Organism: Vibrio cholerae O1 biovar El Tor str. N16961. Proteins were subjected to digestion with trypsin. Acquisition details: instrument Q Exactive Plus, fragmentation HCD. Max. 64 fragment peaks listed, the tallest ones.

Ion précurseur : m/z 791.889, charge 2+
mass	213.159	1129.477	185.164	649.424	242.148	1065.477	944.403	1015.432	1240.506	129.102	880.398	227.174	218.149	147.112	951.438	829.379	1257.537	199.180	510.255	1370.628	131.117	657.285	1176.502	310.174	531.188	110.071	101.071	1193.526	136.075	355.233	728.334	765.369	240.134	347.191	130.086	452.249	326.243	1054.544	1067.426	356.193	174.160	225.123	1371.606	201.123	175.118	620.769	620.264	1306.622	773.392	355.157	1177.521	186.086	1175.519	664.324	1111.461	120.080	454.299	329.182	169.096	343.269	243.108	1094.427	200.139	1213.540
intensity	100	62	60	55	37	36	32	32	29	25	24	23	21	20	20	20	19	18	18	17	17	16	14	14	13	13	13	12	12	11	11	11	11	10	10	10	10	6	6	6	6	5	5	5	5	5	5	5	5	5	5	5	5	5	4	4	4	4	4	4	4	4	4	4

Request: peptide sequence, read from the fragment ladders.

Neutral precursor mass: 1581.763 Da, from m/z 791.889 at charge 2+.

The y ions, taken from the C-terminus, build up from water plus a proton (19.018):
y1 147.112: +128.094 = K
y2 218.149: +71.037 = A
y3 347.191: +129.042 = E
y4 510.255: +163.064 = Y
y5 657.285: +147.030 = M(+15.99)
y6 728.334: +71.049 = A
y7 829.379: +101.045 = T
y8 944.403: +115.024 = D
y9 1015.432: +71.029 = A
y10 1129.477: +114.045 = N
y11 1257.537: +128.060 = Q
y12 1370.628: +113.091 = L/I
Delta (MH+ - last y): 212.14 = a mass that would fit L/I + V

The b-ion series, read from the N-terminus, with a start of 1.007 (one proton):
b2 213.159: +212.152 = a mass that would fit L/I + V
b3 326.243: +113.084 = L/I
b4 454.299: +128.056 = Q

From these steps alone: <212.152>LQNADTAM(ox)YEAK. Each L may be isoleucine.

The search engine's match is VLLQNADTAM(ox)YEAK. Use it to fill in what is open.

The gap of 212.152 is VL, calculated 212.152.
Total: 1581.771 Da calculated, 1581.763 Da from the precursor.

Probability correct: 0.99
Ion assignments: 147.112 = y(1); 218.149 = y(2); 347.191 = y(3); 510.255 = y(4); 657.285 = y(5); 728.334 = y(6); 829.379 = y(7); 944.403 = y(8); 1015.432 = y(9); 1129.477 = y(10); 1257.537 = y(11); 1370.628 = y(12); 213.159 = b(2); 326.243 = b(3); 454.299 = b(4); 129.102 = y(1)-H2O; 130.086 = y(1)-NH3; 200.139 = y(2)-H2O; 201.123 = y(2)-NH3; 329.182 = y(3)-H2O; 664.324 = y(6)-CH4SO; 765.369 = y(7)-CH4SO; 880.398 = y(8)-CH4SO; 951.438 = y(9)-CH4SO; 1065.477 = y(10)-CH4SO; 1111.461 = y(10)-H2O; 1240.506 = y(11)-NH3; 620.264 = y(11)-H2O(2+); 1306.622 = y(12)-CH4SO; 185.164 = a(2); 186.086 = NA internal; 199.180 = LL-CO internal; 227.174 = LL internal; 242.148 = LQ internal; 243.108 = QN internal; 355.233 = LLQ internal; 356.193 = LQN internal; 101.071 = immonium Q; 136.075 = immonium Y; 620.769 = y(11)-H2O(2+) iso1